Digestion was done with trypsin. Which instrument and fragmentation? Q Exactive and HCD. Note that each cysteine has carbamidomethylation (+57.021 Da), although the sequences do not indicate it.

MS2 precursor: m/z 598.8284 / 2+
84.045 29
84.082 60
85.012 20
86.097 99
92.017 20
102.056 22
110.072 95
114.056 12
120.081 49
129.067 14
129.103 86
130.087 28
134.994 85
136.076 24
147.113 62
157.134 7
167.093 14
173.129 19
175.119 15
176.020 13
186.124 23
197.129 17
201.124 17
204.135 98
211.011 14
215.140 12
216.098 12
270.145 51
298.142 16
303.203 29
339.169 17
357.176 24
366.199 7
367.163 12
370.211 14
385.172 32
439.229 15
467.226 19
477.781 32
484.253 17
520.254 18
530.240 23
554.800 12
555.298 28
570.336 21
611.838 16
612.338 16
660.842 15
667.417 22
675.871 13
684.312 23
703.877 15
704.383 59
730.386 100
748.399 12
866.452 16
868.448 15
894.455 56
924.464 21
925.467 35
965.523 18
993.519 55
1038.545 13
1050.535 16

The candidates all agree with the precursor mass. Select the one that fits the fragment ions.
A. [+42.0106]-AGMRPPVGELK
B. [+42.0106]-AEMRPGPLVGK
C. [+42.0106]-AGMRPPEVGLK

Which one? B, [+42.0106]-AEMRPGPLVGK. For the b and y ions, the match counts are 3 for A, 11 for B and 3 for C.

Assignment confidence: very high
Ion assignments: {"immonium E-H2O": 84.05, "immonium K-NH3": 84.08, "immonium L/I": 86.10, "immonium E": 102.06, "b1": 114.06, "y1-H2O": 129.10, "y1-NH3": 130.09, "y1": 147.11, "y2-H2O": 186.12, "y2": 204.14, "y3": 303.20, "y9++": 477.78, "b4": 530.24, "y7": 667.42, "b6": 684.31, "a8": 866.45, "b8": 894.46, "a9": 965.52, "b9": 993.52, "b10": 1050.54}